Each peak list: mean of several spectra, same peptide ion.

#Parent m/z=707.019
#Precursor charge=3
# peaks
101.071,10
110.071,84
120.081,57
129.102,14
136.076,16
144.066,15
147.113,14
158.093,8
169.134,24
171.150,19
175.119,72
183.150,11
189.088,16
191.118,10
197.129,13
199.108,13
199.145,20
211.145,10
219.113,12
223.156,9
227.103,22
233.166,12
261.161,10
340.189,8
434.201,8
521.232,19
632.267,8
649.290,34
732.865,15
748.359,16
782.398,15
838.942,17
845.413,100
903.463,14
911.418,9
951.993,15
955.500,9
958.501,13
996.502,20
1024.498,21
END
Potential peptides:
- DTPELVSFLHLPVQSGSDR and a sodium ion in place of a proton (+21.982 Da), position not fixed by the fragments (very high, 99%)
Source protein: tRNA-2-methylthio-N(6)-dimethylallyladenosine synthase (miaB, P0AEI1)
Location: 254-272
Annotation: 101.071 = Imm-Q; 110.071 = Imm-H; 120.081 = Imm-F; 158.093 = y1-NH3; 169.134 = PV-CO internal; 175.119 = y1; 183.150 = LP-CO internal; 197.129 = PV internal; 199.108 = TP internal; 211.145 = LP internal; 233.166 = FL-CO internal; 261.161 = FL internal; 434.201 = y4; 521.232 = y5; 632.267 = y6-NH3; 649.290 = y6; 748.359 = y7; 845.413 = y8; 903.463 = y16^2+; 911.418 = b8; 951.993 = y17^2+; 958.501 = y9; 996.502 = a9; 1024.498 = b9

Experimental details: Sampled organism(s): Escherichia coli. The peptide ions were fragmented by HCD.